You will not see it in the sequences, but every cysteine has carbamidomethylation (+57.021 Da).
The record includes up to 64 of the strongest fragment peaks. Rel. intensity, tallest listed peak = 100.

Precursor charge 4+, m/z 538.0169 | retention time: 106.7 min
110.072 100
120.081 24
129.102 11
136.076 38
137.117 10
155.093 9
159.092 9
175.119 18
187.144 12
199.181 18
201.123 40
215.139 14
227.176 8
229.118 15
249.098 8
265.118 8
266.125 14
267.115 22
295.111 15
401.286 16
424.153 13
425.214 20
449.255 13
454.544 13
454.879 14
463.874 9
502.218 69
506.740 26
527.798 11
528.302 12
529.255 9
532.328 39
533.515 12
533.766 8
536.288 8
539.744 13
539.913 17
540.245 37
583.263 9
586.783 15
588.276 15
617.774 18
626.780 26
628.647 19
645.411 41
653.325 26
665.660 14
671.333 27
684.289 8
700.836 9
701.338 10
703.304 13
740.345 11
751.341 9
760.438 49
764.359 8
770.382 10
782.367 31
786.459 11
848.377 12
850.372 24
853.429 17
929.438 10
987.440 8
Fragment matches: 175.119 is y1 | 401.286 is y3 | 532.328 is y4 | 645.411 is y5 | 760.438 is y6 | 449.255 is y7²⁺ | 536.288 is y9²⁺ | 764.359 is y13²⁺ | 628.647 is y16³⁺ | 671.333 is y17³⁺ | 266.125 is b2 | 539.744 is b9²⁺ | 583.263 is b10²⁺ | 626.780 is b11²⁺ | 463.874 is b12³⁺ | 502.218 is b13³⁺ | 539.913 is b14³⁺ | 249.098 is b2-NH3 | 617.774 is b11-H2O²⁺ | 533.515 is parent-H2O⁴⁺ | 199.181 is int LL-CO | 201.123 is int SL | 227.176 is int LL | 229.118 is int DL | 110.072 is imm. H | 533.766 is parent-H2O⁴⁺ M+1
Peptide candidates:
* HQSLRPDEDSSHDLMLLR	0.99
Mods: none | Molecular formula: C89H145N29O31S | Monoisotopic mass: 2148.0382 Da | Explained intensity: 52% | Bond coverage: 11 of 17 | Protein's organism: Homo sapiens | Precursor neutral mass: 2148.038 Da | Order not shown by the fragments: S3-R5, P6-D9

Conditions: The specimen is from Homo sapiens. Enzyme used for proteolysis: trypsin. Ion dissociation was performed by HCD.